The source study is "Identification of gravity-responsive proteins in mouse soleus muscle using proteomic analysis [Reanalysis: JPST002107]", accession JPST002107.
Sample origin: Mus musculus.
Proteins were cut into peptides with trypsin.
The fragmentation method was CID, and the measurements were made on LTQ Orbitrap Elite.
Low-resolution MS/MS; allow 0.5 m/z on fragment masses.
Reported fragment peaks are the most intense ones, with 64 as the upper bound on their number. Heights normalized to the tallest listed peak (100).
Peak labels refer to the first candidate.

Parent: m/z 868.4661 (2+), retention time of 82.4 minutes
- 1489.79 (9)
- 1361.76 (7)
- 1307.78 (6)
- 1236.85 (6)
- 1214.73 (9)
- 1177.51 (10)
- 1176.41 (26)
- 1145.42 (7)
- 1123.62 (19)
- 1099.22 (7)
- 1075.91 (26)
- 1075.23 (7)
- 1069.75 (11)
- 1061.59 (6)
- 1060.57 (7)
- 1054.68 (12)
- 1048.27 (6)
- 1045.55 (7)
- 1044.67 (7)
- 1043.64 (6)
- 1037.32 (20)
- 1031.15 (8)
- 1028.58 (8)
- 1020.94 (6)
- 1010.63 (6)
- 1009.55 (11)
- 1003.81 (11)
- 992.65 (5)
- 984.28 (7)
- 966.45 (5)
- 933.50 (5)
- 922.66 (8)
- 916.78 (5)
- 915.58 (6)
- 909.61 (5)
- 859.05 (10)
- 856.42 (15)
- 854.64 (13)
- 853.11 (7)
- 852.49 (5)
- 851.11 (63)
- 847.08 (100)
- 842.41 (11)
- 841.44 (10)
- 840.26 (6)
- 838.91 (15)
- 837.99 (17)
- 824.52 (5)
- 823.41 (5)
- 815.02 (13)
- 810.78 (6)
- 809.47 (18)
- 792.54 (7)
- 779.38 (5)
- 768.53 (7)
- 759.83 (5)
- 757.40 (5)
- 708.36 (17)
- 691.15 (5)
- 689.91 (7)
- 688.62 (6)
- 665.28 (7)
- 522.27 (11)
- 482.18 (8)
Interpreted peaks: 522.27 is y4, 708.36 is y6, 809.47 is y7, 922.66 is y8, 1009.55 is y9, 1123.62 is y10, 1307.78 is y12, 768.53 is y14++, 1028.58 is b10, 1214.73 is b12, 1361.76 is b13, 482.18 is b5-H2O, 909.61 is b9-H2O
Hits:
- LSVEALNSLTGEFK(+43.01)GK: likely
- LSVEALNSLTGEFKGK(+43.01): unlikely
Same sequence; the site is what is uncertain.
Protein: Creatine kinase M-type (Ckm, P07310); Observed mass: 1734.918 Da